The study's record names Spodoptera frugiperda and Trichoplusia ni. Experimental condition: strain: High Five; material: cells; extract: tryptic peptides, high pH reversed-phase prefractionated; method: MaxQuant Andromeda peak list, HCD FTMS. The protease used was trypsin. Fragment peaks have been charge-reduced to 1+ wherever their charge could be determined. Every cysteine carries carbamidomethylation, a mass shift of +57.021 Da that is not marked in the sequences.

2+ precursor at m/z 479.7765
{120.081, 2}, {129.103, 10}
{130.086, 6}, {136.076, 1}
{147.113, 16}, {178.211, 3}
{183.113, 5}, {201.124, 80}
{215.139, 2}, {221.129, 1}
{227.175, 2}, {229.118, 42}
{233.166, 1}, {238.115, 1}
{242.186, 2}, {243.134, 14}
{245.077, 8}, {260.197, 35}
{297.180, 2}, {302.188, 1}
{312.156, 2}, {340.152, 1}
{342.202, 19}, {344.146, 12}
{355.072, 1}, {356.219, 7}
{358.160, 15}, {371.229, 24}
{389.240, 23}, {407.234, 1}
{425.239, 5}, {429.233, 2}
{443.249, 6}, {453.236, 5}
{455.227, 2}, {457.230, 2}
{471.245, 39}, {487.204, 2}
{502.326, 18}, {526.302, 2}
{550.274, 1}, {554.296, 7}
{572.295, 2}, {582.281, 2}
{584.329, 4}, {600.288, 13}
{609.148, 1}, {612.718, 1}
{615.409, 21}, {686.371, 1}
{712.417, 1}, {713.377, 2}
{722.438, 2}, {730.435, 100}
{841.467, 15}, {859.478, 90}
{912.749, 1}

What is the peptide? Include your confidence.
* VEDLIEIK - 99%

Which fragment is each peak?
  147.113 y1 +K
  260.197 y2 +I
  389.240 y3 +E
  502.326 y4 +I
  615.409 y5 +L
  730.435 y6 +D
  859.478 y7 +E
  229.118 b2 +VE
  344.146 b3 +D
  457.230 b4 +L
  129.103 y1-H2O
  130.086 y1-NH3
  242.186 y2-H2O
  371.229 y3-H2O
  841.467 y7-H2O
  201.124 a2
  429.233 a4
  215.139 internal-IE-CO
  227.175 internal-LI
  243.134 internal-IE
  245.077 internal-ED
  340.152 internal-EDL-H2O
  342.202 internal-DLI
  356.219 internal-LIE
  358.160 internal-EDL
  471.245 internal-EDLI